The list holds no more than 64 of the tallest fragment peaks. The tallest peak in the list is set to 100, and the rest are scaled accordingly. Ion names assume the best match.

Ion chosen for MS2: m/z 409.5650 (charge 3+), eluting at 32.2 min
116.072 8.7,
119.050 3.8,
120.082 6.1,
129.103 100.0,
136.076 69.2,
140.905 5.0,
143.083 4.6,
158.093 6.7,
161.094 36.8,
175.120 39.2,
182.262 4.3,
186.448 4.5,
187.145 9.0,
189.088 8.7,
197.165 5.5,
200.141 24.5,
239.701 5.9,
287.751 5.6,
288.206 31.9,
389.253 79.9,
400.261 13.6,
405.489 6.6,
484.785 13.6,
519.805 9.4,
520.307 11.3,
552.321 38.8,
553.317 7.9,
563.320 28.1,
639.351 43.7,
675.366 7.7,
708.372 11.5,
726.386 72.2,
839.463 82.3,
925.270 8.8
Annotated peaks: 175.120 = y(1) +R, 288.206 = y(2) +L, 389.253 = y(3) +T, 552.321 = y(4) +Y, 639.351 = y(5) +S, 726.386 = y(6) +S, 839.463 = y(7) +L, 519.805 = y(9)++ +AK, 563.320 = y(10)++ +S, 189.088 = b(2) +TS, 675.366 = b(7), 158.093 = y(1)-NH3, 708.372 = y(6)-H2O, 161.094 = a(2), 200.141 = AK internal, 400.261 = SAKL internal, 136.076 = immonium Y, 520.307 = y(9)++ M+1
Call: TSAKLSSYTLR
P(correct): 99%
Competing matches: none
Formula: C53H91N15O18
Monoisotopic mass: 1225.6667 Da
Error: +5.3 ppm
Backbone bonds with an ion: 9 of 10
Protein's organism: Homo sapiens
Neutral mass: 1225.673 Da
Order taken from the database: A3-K4

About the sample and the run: The sample is from Homo sapiens. Protease used: trypsin. Note that fragmentation was by HCD.